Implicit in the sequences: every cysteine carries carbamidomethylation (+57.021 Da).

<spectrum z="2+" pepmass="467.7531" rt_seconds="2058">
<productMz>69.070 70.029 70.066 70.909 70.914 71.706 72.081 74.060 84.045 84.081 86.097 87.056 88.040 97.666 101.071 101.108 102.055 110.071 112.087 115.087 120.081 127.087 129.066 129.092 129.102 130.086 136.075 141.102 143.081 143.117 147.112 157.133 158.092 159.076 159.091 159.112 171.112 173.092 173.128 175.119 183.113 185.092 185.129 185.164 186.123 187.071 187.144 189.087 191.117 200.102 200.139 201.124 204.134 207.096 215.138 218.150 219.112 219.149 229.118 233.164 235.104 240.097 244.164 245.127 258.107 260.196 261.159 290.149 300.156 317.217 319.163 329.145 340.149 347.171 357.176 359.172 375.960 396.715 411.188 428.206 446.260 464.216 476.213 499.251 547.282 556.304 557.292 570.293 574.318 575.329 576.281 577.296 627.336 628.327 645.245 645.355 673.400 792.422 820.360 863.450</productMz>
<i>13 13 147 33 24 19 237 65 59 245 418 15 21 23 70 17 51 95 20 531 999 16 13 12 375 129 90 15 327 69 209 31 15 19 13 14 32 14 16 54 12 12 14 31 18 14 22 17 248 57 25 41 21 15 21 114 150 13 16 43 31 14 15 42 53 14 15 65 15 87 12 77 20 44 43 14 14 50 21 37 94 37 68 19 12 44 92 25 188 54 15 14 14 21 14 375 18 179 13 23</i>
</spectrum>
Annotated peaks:
147.112 y1+ +K
218.150 y2+ +A
317.217 y3+ +V
446.260 y4+ +E
574.318 y5+ +Q
645.355 y6+ +A
792.422 y7+ +F
396.715 y7++
143.081 b2+ +AA
290.149 b3+ +F
129.102 y1-H2O+
130.086 y1-NH3+
200.139 y2-H2O+
201.124 y2-NH3+
556.304 y5-H2O+
557.292 y5-NH3+
628.327 y6-NH3+
115.087 a2+
143.117 int VA-CO
171.112 int VA
191.117 int AF-CO
200.102 int AQ
219.112 int AF
229.118 int EV
240.097 int QE-H2O
258.107 int QE
300.156 int EVA
329.145 int AQE
347.171 int FAQ
357.176 int QEV
476.213 int FAQE
72.081 V immonium
84.045 E-H2O immonium
84.081 K-NH3 immonium
101.071 Q immonium
101.108 K immonium
102.055 E immonium
120.081 F immonium
Peptide call: AAFAQEVAK, very strong
Modified residues: none
Backbone bonds with an ion: 7 of 8
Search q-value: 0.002
Termini: one end was not made by the enzyme
Residues the ladder does not order: none

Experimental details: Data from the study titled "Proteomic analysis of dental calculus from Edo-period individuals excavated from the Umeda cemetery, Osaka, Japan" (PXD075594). The sample: organism: Homo sapiens; material: dental calculus (archaeological). Cleavage enzyme: trypsin. Fragmentation: HCD; instrument: Q Exactive Plus.